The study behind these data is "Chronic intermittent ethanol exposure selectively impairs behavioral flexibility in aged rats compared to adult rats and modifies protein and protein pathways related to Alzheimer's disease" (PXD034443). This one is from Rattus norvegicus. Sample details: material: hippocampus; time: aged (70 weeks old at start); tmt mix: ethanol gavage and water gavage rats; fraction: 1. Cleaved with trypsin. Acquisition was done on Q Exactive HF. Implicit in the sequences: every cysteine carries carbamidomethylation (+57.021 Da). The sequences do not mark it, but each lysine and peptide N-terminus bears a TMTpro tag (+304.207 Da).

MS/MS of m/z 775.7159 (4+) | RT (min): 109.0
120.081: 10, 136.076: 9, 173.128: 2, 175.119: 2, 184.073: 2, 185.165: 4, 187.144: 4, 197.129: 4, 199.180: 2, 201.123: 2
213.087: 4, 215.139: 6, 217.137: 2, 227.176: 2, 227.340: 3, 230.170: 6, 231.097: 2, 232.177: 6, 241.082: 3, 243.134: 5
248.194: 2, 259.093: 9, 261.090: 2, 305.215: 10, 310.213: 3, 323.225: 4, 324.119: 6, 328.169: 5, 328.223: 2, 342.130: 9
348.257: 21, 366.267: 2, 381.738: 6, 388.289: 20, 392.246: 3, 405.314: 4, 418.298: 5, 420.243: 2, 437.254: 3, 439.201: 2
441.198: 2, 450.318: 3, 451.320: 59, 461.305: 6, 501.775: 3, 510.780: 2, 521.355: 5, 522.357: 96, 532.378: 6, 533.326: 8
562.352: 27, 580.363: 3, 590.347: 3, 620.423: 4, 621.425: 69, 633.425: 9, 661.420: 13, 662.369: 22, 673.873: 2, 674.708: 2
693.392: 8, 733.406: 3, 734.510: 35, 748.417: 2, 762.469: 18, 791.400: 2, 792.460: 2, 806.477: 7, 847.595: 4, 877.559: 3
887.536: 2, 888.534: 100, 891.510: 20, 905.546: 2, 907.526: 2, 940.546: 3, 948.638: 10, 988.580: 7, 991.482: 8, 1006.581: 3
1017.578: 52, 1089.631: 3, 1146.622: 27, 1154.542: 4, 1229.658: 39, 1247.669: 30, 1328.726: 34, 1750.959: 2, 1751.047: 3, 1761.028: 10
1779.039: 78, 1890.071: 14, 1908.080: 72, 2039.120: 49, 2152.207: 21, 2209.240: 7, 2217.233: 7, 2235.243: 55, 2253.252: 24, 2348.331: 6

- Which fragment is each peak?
  y1 (451.320); y2 (522.357); y3 (621.425); y4 (734.510); y5 (847.595); y6 (948.638); y10(2+) (877.559); b1 (418.298); b2 (533.326); b3 (662.369); b5 (888.534); b6 (1017.578); b7 (1146.622); b8 (1247.669); b10 (1779.039); b11 (1908.080); b12 (2039.120); b13 (2152.207); b14 (2253.252); b8-H2O (1229.658); b9-H2O (1328.726); b10-H2O (1761.028); b11-H2O (1890.071); b14-H2O (2235.243); b15-H2O (2348.331); a10 (1751.047); internal TV-CO (173.128); internal IT-CO (187.144); internal IT-H2O (197.129); internal LI-CO (199.180); internal TV (201.123); internal ET-H2O (213.087); internal IT (215.139); internal LI (227.176); internal ET (231.097); internal EE-H2O (241.082); internal EL (243.134); internal EE (259.093); internal EM (261.090); internal ITL-H2O (310.213); internal ITL (328.223); internal VK (532.378); internal KE (562.352); internal TVK (633.425); internal VKE (661.420); internal KEM (693.392); internal ETVK (762.469); internal VKEM (792.460); internal KEMI (806.477); intact tag (305.215)

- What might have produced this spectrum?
  IDELIEETVKEMITLLVAK
Confidence in the match: confident, 99%
Not ruled out: none in contention

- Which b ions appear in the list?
  b1, b2, b3, b5, b6, b7, b8, b10, b11, b12, b13 and b14.

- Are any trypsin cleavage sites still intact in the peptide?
  The number of missed sites is 1: after K10.

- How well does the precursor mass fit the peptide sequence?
  We calculate m/z 775.7156, so the error is +0.3 ppm.

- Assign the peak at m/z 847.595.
  The ion y5 gives the peak at m/z 847.595; it corresponds to the last 5 residues (LLVAK), charge 1+.